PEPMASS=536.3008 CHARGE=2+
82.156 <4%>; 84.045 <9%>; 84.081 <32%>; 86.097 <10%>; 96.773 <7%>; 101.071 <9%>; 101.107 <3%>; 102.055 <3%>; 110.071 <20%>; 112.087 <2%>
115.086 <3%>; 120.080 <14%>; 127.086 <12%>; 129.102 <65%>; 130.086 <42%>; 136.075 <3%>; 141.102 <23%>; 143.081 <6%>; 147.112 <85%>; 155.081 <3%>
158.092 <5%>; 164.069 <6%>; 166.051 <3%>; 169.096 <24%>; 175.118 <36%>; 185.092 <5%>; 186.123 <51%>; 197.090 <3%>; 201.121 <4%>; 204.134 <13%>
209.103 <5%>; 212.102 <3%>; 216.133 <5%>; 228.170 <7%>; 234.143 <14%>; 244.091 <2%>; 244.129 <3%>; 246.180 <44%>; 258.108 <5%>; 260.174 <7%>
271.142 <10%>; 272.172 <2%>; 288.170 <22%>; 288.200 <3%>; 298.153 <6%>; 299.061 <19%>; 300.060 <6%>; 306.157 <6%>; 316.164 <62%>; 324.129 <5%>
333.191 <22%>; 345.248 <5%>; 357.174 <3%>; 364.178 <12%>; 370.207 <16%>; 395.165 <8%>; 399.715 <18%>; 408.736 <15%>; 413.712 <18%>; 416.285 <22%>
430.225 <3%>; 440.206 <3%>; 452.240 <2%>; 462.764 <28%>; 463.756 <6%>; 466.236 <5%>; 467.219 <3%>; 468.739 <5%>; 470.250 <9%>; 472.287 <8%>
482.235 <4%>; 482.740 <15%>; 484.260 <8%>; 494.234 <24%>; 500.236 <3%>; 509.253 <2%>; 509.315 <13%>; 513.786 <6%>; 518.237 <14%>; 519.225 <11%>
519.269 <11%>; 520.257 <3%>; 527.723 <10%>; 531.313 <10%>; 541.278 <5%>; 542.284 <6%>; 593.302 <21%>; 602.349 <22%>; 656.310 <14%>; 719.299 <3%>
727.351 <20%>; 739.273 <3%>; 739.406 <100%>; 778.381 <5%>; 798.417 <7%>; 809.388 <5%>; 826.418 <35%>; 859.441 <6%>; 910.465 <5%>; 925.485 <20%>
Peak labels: y1+ +K at 147.112, y2+ +V at 246.180, y3+ +V at 345.248, y4+ +A at 416.285, y5+ +D at 531.313, y6+ +A at 602.349, y7+ +H at 739.406, y7++ at 370.207, y8++ +K[+57.0215] at 462.764, b2+ +FK[+57.0215] at 333.191, b3+ +H at 470.250, b5+ +AD at 656.310, b6+ +A at 727.351, b6++ at 364.178, b7+ +V at 826.418, b7++ at 413.712, b8+ +V at 925.485, y1-H2O+ at 129.102, y1-NH3+ at 130.086, y2-H2O+ at 228.170, b2-NH3+ at 316.164, b3-H2O+ at 452.240, b7-NH3+ at 809.388, a7+ at 798.417, HA internal at 209.103, ADA internal at 258.108, HAD internal at 324.129, ADAV internal at 357.174, HADA internal at 395.165, imm. K-NH3 at 84.081, imm. K at 101.107, imm. H at 110.071, imm. F at 120.080
Proposed peptide: FK[+57.0215]HADAVVK
Match confidence: 0.70
Lower-ranked matches: [+57.0215]-FKHADAVVK [0.05]; none of these [0.25]
Neutral mass: 1070.587 Da

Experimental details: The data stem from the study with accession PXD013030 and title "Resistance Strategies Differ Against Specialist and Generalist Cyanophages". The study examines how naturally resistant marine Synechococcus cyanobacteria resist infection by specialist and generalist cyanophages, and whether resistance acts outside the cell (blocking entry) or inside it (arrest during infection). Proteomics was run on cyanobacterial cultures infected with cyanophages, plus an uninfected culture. The protein sample was treated with trypsin for digestion. Instrument and fragmentation method: Q Exactive, HCD.